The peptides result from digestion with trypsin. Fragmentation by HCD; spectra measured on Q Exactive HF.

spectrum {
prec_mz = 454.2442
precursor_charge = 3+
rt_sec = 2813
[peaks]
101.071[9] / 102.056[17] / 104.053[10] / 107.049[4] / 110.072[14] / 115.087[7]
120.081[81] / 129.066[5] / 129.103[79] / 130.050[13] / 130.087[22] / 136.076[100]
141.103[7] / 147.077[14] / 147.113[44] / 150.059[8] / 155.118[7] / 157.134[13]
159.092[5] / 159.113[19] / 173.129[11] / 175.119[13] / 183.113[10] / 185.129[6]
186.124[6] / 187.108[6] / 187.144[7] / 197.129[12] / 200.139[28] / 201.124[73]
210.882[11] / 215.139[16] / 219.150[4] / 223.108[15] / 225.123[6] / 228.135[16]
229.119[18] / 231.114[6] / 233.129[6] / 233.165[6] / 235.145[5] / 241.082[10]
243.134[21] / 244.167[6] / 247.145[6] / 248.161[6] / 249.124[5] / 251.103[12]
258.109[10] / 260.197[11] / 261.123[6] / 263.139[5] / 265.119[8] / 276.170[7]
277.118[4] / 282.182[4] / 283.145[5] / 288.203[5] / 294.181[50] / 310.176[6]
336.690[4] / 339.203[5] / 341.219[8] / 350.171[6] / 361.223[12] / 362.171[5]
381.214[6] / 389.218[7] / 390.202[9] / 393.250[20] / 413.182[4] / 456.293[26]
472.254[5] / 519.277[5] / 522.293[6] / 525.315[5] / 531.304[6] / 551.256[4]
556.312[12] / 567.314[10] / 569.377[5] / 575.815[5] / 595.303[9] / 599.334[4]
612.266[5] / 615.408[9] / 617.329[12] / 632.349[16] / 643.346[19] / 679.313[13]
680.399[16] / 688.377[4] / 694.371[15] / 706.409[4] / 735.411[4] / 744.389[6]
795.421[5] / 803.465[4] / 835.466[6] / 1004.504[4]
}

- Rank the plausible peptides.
  DLKPYTSYVFK
Confidence: 99%
Lower-ranked matches: none in contention

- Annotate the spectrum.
  136.08 imm(Y); 120.08 imm(F); 129.10 y1-H2O; 201.12 a2; 294.18 y2; 147.11 y1; 130.09 y1-NH3; 393.25 y3; 643.35 y5; 229.12 b2; 556.31 y4; 197.13 y3++; 617.33 b5; 276.17 y2-H2O; 389.22 int(KPY); 350.17 int(SYV); 744.39 y6; 612.27 int(PYTSY); 339.20 b3-H2O; 362.17 int(PYT); 1004.50 y8